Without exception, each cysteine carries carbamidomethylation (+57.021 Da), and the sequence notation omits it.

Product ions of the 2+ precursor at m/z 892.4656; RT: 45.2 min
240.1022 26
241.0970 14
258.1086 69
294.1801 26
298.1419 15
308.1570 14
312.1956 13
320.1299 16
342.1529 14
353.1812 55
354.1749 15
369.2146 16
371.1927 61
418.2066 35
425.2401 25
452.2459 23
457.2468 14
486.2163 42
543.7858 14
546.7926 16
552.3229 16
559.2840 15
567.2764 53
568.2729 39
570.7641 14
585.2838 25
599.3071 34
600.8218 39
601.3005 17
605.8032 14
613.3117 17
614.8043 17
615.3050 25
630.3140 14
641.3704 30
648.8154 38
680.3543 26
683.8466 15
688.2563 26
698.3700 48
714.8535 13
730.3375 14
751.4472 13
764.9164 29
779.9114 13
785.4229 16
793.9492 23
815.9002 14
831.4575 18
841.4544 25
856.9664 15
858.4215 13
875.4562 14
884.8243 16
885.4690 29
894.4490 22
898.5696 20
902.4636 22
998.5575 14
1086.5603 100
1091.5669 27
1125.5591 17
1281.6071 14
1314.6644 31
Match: EQIVDLPSNFLAYFK, secure, 99%
Mods: none
Molecular formula: C85H126N18O24
Theoretical neutral mass: 1782.9192 Da
Precursor neutral mass: 1782.917 Da
Labelled peaks: b2-H2O (240.1022), b2 (258.1086), y2 (294.1801), b3-H2O (353.1812), b3 (371.1927), int VDLP (425.2401), b4-H2O (452.2459), y3 (457.2468), y9(2+) (543.7858), int PSNFL (559.2840), b5-H2O (567.2764), b5 (585.2838), y5 (641.3704), b6-H2O (680.3543), b6 (698.3700), y7 (902.4636), y9 (1086.5603), b10-H2O (1125.5591), y11 (1314.6644)

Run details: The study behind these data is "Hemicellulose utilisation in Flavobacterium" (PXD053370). Species of origin: Flavobacterium sp. F52. Conditions of this sample: strain: DSM2064 (UW101); material: whole cells; medium: minimal A medium with glucose. Cleaved with trypsin. Spectra were acquired on Orbitrap Fusion.